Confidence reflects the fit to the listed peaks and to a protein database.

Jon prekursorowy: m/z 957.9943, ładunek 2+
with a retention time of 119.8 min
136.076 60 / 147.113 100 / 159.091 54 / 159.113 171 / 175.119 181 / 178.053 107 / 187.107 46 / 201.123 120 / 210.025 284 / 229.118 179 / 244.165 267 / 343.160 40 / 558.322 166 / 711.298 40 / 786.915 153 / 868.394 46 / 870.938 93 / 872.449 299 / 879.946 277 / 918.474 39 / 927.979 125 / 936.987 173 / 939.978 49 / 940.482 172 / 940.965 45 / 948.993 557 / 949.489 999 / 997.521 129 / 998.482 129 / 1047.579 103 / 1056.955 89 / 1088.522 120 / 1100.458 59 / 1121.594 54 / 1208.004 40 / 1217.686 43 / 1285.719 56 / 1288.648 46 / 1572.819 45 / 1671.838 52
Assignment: IDNPEEAVEYGINKVPK
Match confidence: 0.90
Mass error: +0.3 ppm
Explained intensity: 48%
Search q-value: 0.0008
Order taken from the database: I1-D2, P4-E6, A7-V8, E9-V15
Fragment matches: Y immonium 136.076, y1 147.113, a2 201.123, b2 229.118, y2 244.165, b3 343.160, y14++ 786.915, b8 868.394, precursor-H2O++ 948.993, precursor-NH3++ 949.489, y9 1047.579, y11 1217.686, y14 1572.819, b15 1671.838

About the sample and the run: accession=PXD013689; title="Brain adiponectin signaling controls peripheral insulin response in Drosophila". The sample derives from Drosophila melanogaster. Conditions of this sample: material: whole larvae lysate; extract: anti-Myc immunoprecipitation. Protease for the digest: trypsin. What were the spectra measured on? Q Exactive.